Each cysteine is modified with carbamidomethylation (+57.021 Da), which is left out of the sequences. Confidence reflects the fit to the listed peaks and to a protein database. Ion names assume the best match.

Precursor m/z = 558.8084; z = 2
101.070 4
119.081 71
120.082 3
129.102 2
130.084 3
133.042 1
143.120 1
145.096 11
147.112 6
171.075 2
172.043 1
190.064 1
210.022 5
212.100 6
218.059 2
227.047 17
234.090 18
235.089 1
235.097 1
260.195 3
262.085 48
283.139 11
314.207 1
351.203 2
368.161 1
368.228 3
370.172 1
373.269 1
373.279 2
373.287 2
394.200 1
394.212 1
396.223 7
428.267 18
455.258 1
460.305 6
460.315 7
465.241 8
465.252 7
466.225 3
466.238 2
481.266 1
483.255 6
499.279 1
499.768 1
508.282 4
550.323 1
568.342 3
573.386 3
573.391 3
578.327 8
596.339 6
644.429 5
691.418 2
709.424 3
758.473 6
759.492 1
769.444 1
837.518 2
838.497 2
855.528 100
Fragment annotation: y1+ +K = 147.112; y2+ +I = 260.195; y3+ +I = 373.279; y4+ +S = 460.315; y5+ +L = 573.391; y6+ +A = 644.429; y7+ +N = 758.473; y8+ +P = 855.528; y8++ = 428.267; y9++ +C = 508.282; b2+ +TC = 262.085; y1-H2O+ = 129.102; y1-NH3+ = 130.084; y6-NH3++ = 314.207; y8-H2O+ = 837.518; y8-NH3+ = 838.497; y9-H2O++ = 499.279; y9-NH3++ = 499.768; a2+ = 234.090; int(PN) = 212.100; int(PNA) = 283.139; int(PNAL) = 396.223; int(PNALS) = 483.255; int(PNALSI) = 596.339; imm C(cam) = 133.042; a2+ isotope = 235.089; a2+ isotope = 235.097
Candidate sequences: {"TCPNALSIIK": "confident, 99%"}
Chemical formula: C48H85N13O15S
Theoretical neutral mass: 1115.6009 Da
Error: +1.2 ppm
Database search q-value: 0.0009
Neutral mass: 1115.602 Da

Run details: The sample analysed here came from Vitis vinifera. Recorded for this sample: material: leaf apoplastic fluid; extract: apoplastic proteins, methanol/ammonium acetate precipitated, in-gel trypsin digest. Cleavage enzyme: trypsin. What were the spectra measured on? TripleTOF 6600.